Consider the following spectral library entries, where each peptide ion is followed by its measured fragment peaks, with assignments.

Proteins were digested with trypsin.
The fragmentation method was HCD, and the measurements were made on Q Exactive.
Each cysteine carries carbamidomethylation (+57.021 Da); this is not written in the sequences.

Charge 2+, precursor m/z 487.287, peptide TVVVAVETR
{69.858, 2}, {70.066, 22}, {71.326, 2}, {72.081, 39} [V immonium], {74.061, 3} [a1+], {84.045, 8} [E-H2O immonium], {84.081, 10}, {86.097, 69}, {87.056, 2}, {96.905, 7}
{101.071, 12}, {101.522, 2}, {105.677, 2}, {110.071, 4}, {112.157, 2}, {115.087, 9}, {116.969, 2}, {120.081, 7}, {128.107, 2}, {129.066, 2}
{129.102, 24}, {129.318, 1}, {130.086, 2}, {136.076, 8}, {143.081, 3}, {143.118, 2} [int VA-CO], {147.112, 8}, {155.119, 3}, {171.113, 3} [int VA], {171.149, 18} [int VV-CO]
{173.128, 100} [a2+], {175.119, 16} [y1+], {197.129, 7}, {199.144, 10} [int VV], {200.103, 6}, {201.123, 66} [b2+], {214.155, 2}, {218.755, 2}, {224.140, 2}, {230.116, 2}
{255.169, 2}, {256.167, 2}, {271.176, 4}, {272.172, 30}, {276.165, 17} [y2+], {288.202, 2}, {300.191, 15} [b3+], {361.245, 2}, {385.715, 2}, {420.025, 2}
{474.332, 2}, {477.777, 2}, {504.277, 7} [y4+], {575.314, 30} [y5+], {603.365, 2}, {660.388, 3}, {673.360, 3}, {674.380, 35} [y6+], {773.449, 19} [y7+]
Confidence in the match: 99%

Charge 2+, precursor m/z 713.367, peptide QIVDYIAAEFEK
{101.071, 23} [a1+], {102.055, 16} [E immonium], {110.072, 14}, {120.081, 60} [F immonium], {129.066, 26}, {129.102, 60} [y1-H2O+], {130.086, 16} [y1-NH3+], {136.076, 70} [Y immonium], {147.113, 31} [y1+], {159.092, 16}
{169.133, 18}, {171.112, 12}, {173.128, 13}, {175.119, 43}, {181.097, 12}, {185.128, 12} [int IA], {185.164, 12}, {187.071, 23}, {196.144, 46}, {197.129, 53}
{201.086, 10} [int AE], {201.124, 11}, {214.155, 100} [a2+], {215.102, 24} [int VD], {215.138, 13}, {224.139, 28} [b2-H2O+], {225.123, 13} [b2-NH3+], {242.150, 43} [b2+], {245.112, 25}, {254.149, 15}
{258.144, 12} [y2-H2O+], {276.157, 11} [y2+], {282.145, 14}, {300.155, 18}, {323.206, 13} [b3-H2O+], {324.102, 10}, {324.189, 14} [b3-NH3+], {341.217, 11} [b3+], {353.180, 12}, {423.225, 29} [y3+]
{438.234, 19} [b4-H2O+], {439.218, 39} [b4-NH3+], {534.254, 11} [y4-H2O+], {552.262, 14} [y4+], {602.286, 11} [b5-NH3+], {623.303, 21} [y5+], {694.339, 50} [y6+], {704.359, 19} [prec-H2O++], {704.865, 20} [prec-H2O++ isotope], {708.367, 12}
{762.380, 23}, {791.327, 11}, {807.427, 34} [y7+], {817.388, 13}, {864.461, 10}, {893.420, 33}, {904.414, 16}, {921.478, 20}, {970.491, 17} [y8+], {1003.482, 15}
{1056.484, 35}, {1085.509, 33} [y9+], {1127.512, 15}, {1184.579, 37} [y10+]
Confidence in the match: 99%